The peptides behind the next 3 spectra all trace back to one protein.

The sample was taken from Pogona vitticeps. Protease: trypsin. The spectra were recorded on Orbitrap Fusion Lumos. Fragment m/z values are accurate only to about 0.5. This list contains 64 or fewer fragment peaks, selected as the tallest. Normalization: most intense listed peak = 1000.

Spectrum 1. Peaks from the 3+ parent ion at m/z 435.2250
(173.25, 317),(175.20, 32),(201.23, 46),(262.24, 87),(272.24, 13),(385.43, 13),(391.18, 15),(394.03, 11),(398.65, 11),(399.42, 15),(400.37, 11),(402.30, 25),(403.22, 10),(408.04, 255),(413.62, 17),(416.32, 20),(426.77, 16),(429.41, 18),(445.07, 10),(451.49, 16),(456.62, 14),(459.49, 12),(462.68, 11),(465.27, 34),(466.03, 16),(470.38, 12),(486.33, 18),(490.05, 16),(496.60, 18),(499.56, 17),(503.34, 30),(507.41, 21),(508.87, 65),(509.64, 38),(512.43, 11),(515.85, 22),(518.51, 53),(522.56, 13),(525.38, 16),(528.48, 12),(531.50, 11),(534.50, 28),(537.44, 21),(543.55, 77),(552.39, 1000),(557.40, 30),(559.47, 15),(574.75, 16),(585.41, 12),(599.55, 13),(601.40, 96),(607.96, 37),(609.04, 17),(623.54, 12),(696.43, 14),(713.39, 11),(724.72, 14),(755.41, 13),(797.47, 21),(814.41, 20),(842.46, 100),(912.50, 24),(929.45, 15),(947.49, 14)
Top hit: SISSDGRPLESR
Confidence in the match: secure, 99%
Ion assignments:
175.20 → y1
262.24 → y2
601.40 → y5
408.04 → y7²⁺
465.27 → y8²⁺
508.87 → y9²⁺
552.39 → y10²⁺
201.23 → b2
797.47 → y7-NH3
912.50 → y8-NH3
173.25 → a2

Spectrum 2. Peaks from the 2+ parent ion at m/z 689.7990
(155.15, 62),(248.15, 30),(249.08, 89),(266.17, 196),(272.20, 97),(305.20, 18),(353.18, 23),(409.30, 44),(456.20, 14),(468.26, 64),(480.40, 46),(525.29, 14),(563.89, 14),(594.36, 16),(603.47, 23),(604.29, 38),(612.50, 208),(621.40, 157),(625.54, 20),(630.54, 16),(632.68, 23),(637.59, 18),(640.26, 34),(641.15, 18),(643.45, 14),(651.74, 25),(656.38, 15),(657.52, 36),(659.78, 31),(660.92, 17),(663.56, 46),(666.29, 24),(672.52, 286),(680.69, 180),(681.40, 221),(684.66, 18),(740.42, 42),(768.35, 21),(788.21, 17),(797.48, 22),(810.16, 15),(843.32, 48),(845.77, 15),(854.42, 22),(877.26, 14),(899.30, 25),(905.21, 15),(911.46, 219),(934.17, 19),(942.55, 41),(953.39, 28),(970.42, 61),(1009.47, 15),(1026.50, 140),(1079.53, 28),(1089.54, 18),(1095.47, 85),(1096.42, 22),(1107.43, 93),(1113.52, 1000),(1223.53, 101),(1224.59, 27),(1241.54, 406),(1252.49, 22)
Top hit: HQSDGNEMAHPR
Confidence in the match: secure, 99%
Ion assignments:
272.20 → y2
409.30 → y3
480.40 → y4
740.42 → y6
854.42 → y7
911.46 → y8
1026.50 → y9
1113.52 → y10
1241.54 → y11
266.17 → b2
353.18 → b3
468.26 → b4
525.29 → b5
768.35 → b7
899.30 → b8
970.42 → b9
1107.43 → b10
1095.47 → y10-H2O
1223.53 → y11-H2O
612.50 → y11-H2O²⁺
248.15 → b2-H2O
249.08 → b2-NH3
953.39 → b9-NH3
1079.53 → a10
621.40 → y11²⁺ or b6-H2O
680.69 → p-H2O²⁺

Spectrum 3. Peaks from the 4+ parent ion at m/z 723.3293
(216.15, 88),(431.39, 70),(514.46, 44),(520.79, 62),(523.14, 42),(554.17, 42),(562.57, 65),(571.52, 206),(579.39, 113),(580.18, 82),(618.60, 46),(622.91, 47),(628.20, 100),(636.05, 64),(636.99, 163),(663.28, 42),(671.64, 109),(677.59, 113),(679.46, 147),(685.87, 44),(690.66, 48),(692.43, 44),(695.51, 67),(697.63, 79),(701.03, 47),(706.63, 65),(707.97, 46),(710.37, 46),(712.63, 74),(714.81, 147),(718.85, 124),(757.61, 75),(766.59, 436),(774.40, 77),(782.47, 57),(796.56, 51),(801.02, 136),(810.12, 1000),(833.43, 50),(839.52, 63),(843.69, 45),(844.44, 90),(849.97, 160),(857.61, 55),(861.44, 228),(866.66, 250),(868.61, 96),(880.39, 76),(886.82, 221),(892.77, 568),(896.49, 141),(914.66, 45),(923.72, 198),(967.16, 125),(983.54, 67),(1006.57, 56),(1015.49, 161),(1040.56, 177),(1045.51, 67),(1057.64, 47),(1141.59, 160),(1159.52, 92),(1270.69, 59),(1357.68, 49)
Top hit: SQQC(+57.02)RNSPSNLSSSSETGSGGSTYRQK
Confidence in the match: secure, 99%
Ion assignments:
695.51 → y5
782.47 → y6
839.52 → y7
896.49 → y8
983.54 → y9
1040.56 → y10
520.79 → y10²⁺
1141.59 → y11
1270.69 → y12
1357.68 → y13
679.46 → y13²⁺
766.59 → y15²⁺
810.12 → y16²⁺
923.72 → y18²⁺
967.16 → y19²⁺
1015.49 → y20²⁺
677.59 → y20³⁺
849.97 → y24³⁺
892.77 → y25³⁺
216.15 → b2
774.40 → b6
861.44 → b7
1045.51 → b9
1159.52 → b10
636.99 → b11²⁺
801.02 → y16-H2O²⁺
1006.57 → y20-H2O²⁺
833.43 → a7
571.52 → y11²⁺ or b10-H2O²⁺
866.66 → y17²⁺ or b16-H2O²⁺
718.85 → p-H2O⁴⁺

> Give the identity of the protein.
Signal-induced proliferation-associated 1-like protein 1 (SIPA1L1, A0A6J0TD81).